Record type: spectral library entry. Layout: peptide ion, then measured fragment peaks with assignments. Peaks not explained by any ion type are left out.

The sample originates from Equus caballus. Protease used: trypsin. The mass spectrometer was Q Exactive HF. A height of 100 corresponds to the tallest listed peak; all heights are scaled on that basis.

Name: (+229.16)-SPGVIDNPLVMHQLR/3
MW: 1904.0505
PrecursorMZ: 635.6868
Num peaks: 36
110.071 25 immonium H
155.081 6 internal PG
158.092 7 y_1-NH3
175.119 21 y_1
183.149 21 internal PL-CO
211.144 16 internal PL
229.118 16 internal ID
230.077 7 internal DN
230.170 25 intact tag
254.149 7 internal PGV
266.124 14 internal HQ
269.106 15 internal MH
277.163 6 y_4++
288.203 8 y_2
289.207 10 a_1
310.212 6 internal PLV
317.201 36 b_1
343.161 5 internal IDN
368.175 8 internal VMH
397.165 13 internal MHQ
416.261 14 y_3
471.276 55 b_3
482.260 6 internal PGVID
496.233 6 internal VMHQ
536.293 7 y_4-NH3
542.350 41 a_4
553.320 30 y_4
570.344 100 b_4
683.428 15 b_5
684.360 43 y_5
783.428 53 y_6
798.455 42 b_6
895.471 7 b_7-NH3
896.517 17 y_7
912.498 39 b_7
993.565 21 y_8
Probability: 99%

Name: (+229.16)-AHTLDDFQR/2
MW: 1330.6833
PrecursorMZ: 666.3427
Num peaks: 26
110.072 37 immonium H
112.087 8 immonium R-NH3
120.081 28 immonium F
158.092 11 y_1-NH3
175.119 69 y_1
230.170 74 intact tag
239.114 9 internal HT
273.212 27 a_1
276.134 9 internal FQ
286.151 13 y_2-NH3
301.207 43 b_1
303.177 8 y_2
384.216 11 b_5++
410.271 14 a_2
432.724 8 b_6-H2O++
438.266 30 b_2
441.729 36 b_6++
450.245 100 y_3
539.314 18 b_3
565.273 55 y_4
652.398 7 b_4
767.425 23 b_5
793.383 11 y_6
882.452 38 b_6
894.431 19 y_7
1031.490 14 y_8
Probability: 99%

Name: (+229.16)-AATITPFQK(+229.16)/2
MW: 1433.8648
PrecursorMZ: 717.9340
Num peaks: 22
230.170 100 intact tag
273.212 15 a_1
301.206 28 b_1
344.249 8 a_2
372.244 26 b_2
373.186 5 internal PFQ
376.275 24 y_1
445.297 7 a_3
455.281 6 b_3-H2O
473.291 47 b_3
487.306 5 y_2-NH3
504.333 18 y_2
558.380 9 a_4
568.365 8 b_4-H2O
586.376 28 b_4
651.401 6 y_3
659.427 5 a_5
687.423 30 b_5
748.455 60 y_4
849.502 17 y_5
962.585 5 y_6
1134.671 6 y_8
Probability: 99%

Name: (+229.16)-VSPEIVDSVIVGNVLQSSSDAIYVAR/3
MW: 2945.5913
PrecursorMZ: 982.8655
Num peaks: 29
172.071 10 internal GN
175.119 30 y_1
185.164 10 internal IV-CO
213.159 11 internal IV
215.102 9 internal VD
229.129 10 y_2-NH3
230.170 18 intact tag
246.156 26 y_2
271.140 24 internal VGN
329.238 10 b_1
345.224 17 y_3
416.270 17 b_2
508.287 40 y_4
642.365 67 b_4
692.408 43 y_6
755.449 100 b_5
854.517 25 b_6
894.467 9 y_8
969.544 33 b_7
1038.566 57 b_8-H2O
1056.576 32 b_8
1068.530 37 y_10
1137.634 15 b_9-H2O
1155.645 33 b_9
1179.566 9 y_11-NH3
1196.589 16 y_11
1268.729 17 b_10
1309.673 34 y_12
1579.804 8 y_15
Probability: 99%

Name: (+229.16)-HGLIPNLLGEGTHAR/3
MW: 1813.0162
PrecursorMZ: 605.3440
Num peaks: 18
110.072 99 immonium H
158.092 5 y_1-NH3
175.119 22 y_1
184.108 8 internal PN-CO
212.103 44 internal PN
230.170 100 intact tag
325.187 12 internal IPN
365.238 25 b_5-H2O++
367.229 9 b_1
424.250 21 b_2
509.340 15 a_3
537.335 63 b_3
541.283 16 y_5
622.424 10 a_4
650.419 53 b_4
727.348 40 y_7
840.431 18 y_8
861.514 11 b_6
Probability: 99%